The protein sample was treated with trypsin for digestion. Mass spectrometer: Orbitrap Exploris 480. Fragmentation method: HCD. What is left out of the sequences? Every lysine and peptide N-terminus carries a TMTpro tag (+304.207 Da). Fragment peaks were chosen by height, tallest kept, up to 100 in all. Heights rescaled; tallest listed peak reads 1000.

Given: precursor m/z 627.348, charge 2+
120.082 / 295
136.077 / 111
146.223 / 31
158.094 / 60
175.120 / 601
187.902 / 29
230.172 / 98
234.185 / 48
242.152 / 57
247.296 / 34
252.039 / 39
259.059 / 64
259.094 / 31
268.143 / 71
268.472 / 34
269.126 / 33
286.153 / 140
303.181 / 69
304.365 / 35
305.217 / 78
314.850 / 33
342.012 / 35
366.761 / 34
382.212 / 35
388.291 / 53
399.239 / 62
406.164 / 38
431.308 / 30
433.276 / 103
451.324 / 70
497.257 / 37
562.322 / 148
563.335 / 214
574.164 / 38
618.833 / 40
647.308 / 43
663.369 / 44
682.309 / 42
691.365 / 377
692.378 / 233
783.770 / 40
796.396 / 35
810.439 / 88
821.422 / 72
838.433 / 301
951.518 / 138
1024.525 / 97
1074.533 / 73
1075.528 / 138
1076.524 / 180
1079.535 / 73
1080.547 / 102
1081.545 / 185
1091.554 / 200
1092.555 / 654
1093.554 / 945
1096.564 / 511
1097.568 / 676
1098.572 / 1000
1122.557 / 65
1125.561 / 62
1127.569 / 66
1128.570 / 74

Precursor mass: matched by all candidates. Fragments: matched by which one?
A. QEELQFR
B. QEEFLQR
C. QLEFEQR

QEEFLQR, listed as B.

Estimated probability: 99%
Peaks accounted for: imm(F) at 120.082, y1-NH3 at 158.094, y1 at 175.120, y2-NH3 at 286.153, y2 at 303.181, whole tag at 305.217, y3-NH3 at 399.239, internal EEF at 406.164, b1 at 433.276, b2 at 562.322, y4 at 563.335, precursor-NH3^2 at 618.833, a3 at 663.369, b3 at 691.365, y5 at 692.378, a4 at 810.439, y6 at 821.422, b4 at 838.433, b5 at 951.518